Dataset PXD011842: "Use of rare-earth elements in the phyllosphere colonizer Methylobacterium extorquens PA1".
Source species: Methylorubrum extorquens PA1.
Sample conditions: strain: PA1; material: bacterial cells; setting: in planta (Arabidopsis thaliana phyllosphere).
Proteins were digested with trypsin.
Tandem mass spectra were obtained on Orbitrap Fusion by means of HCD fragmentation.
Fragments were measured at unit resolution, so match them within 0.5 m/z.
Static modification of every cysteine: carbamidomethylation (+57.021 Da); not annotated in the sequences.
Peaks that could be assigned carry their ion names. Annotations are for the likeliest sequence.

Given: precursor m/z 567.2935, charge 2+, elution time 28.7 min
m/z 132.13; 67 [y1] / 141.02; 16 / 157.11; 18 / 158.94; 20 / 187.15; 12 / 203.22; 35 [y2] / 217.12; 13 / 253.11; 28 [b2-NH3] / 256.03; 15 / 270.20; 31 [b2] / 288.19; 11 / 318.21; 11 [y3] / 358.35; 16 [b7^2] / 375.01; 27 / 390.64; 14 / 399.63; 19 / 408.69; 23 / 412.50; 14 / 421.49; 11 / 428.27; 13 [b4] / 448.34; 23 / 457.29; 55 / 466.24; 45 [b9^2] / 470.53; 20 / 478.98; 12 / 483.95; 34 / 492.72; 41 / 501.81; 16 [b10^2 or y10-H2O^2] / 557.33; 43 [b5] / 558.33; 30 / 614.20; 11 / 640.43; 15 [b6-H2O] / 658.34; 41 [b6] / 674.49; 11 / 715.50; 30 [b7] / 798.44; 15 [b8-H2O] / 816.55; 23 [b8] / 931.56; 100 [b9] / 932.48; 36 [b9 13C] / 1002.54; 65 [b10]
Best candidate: IRTGETGTDAI 99%
PTMs: none
Elemental formula: C46H80N14O19
Error: +0.0 ppm
Matched intensity: 58%
Backbone bonds with an ion: 8 of 10
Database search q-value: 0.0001
Source protein: Nitrogen regulatory protein P-II (Mchl_2651, B7KNQ2)
Taxon: Methylorubrum extorquens
Precursor neutral mass: 1132.572 Da